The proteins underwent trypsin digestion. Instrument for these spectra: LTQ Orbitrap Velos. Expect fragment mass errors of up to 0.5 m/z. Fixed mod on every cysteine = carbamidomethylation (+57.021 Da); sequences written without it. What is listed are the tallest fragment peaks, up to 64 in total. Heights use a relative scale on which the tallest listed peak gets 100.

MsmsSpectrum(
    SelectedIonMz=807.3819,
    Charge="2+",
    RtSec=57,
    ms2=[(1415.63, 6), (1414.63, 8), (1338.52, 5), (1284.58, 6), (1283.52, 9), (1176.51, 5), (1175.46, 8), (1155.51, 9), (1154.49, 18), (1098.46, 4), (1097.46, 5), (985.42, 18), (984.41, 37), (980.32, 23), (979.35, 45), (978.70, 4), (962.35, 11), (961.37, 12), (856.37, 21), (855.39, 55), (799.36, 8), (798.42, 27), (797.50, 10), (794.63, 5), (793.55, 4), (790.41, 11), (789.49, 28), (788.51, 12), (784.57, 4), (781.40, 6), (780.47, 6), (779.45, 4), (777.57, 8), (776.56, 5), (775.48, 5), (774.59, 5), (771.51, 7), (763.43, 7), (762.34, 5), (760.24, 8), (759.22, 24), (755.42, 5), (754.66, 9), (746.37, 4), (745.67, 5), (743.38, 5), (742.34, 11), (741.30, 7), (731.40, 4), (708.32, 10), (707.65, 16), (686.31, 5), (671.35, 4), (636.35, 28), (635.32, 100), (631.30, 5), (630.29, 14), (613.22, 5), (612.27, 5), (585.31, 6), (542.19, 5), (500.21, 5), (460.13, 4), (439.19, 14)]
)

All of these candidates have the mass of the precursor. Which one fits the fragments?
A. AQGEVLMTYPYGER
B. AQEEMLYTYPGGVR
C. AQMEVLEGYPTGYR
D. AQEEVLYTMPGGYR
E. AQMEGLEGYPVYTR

AQMEGLEGYPVYTR, choice E. b and y ion matches: 4 for A, 4 for B, 6 for C, 4 for D and 17 for E.

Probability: 99%
Peak identities:
439.19  y3+
635.32  y5+
855.39  y7+
984.41  y8+
1097.46  y9+
1154.49  y10+
1283.52  y11+
1414.63  y12+
707.65  y12++
460.13  b4+
630.29  b6+
759.22  b7+
979.35  b9+
1175.46  b11+
1338.52  b12+
500.21  b5-NH3+
612.27  b6-H2O+
613.22  b6-NH3+
741.30  b7-H2O+
742.34  b7-NH3+
961.37  b9-H2O+
631.30  b6+ M+1
636.35  y5+ M+1
743.38  b7-NH3+ M+1
760.24  b7+ M+1
856.37  y7+ M+1
980.32  b9+ M+1
985.42  y8+ M+1
1098.46  y9+ M+1
1155.51  y10+ M+1
1176.51  b11+ M+1
1284.58  y11+ M+1
1415.63  y12+ M+1